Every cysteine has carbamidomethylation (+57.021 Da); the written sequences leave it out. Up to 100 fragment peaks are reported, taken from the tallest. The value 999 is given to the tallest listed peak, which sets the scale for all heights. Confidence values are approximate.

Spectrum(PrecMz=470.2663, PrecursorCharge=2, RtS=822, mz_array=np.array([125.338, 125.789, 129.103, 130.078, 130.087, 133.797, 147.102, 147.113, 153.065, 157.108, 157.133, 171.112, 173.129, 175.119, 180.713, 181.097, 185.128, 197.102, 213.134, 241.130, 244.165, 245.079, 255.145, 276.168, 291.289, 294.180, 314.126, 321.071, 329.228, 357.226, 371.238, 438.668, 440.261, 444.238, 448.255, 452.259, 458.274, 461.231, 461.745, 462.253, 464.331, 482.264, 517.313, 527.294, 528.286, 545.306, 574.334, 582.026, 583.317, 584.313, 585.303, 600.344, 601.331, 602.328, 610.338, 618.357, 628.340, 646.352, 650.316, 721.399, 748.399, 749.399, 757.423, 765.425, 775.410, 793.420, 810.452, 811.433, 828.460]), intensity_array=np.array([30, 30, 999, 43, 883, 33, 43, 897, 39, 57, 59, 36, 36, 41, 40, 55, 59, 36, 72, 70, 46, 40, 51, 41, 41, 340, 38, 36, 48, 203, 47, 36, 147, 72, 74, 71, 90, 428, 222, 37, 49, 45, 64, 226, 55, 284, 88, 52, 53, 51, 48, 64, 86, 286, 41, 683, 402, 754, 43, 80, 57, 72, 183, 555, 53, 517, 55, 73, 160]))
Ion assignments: 147.113 [y1 +K], 294.180 [y2 +F], 482.264 [y4 +ST], 583.317 [y5 +T], 357.226 [b3 +RTV], 458.274 [b4 +T], 545.306 [b5 +S], 646.352 [b6 +T], 793.420 [b7 +F], 129.103 [y1-H2O], 130.087 [y1-NH3], 765.425 [y7-H2O], 241.130 [b2-NH3], 440.261 [b4-H2O], 527.294 [b5-H2O], 528.286 [b5-NH3], 628.340 [b6-H2O], 775.410 [b7-H2O], 329.228 [a3], 517.313 [a5], 618.357 [a6]
Peptide: RTVTSTFK
Match confidence: 0.99
PTMs: none
Formula: C41H70N12O13
Mass error: -0.5 ppm
Intensity explained: 68%
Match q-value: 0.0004

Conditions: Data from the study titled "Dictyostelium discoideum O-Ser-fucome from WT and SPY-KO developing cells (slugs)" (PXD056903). Sample origin: Dictyostelium discoideum. The sample: strain: AX3; genotype: wild type; treatment: immunoprecipitation with anti-O-Ser-fucose antibody; extract: anti-FOS immunoprecipitate. Protein digestion was performed with trypsin. The peptide ions were fragmented by HCD; the mass spectrometer was Q Exactive Plus.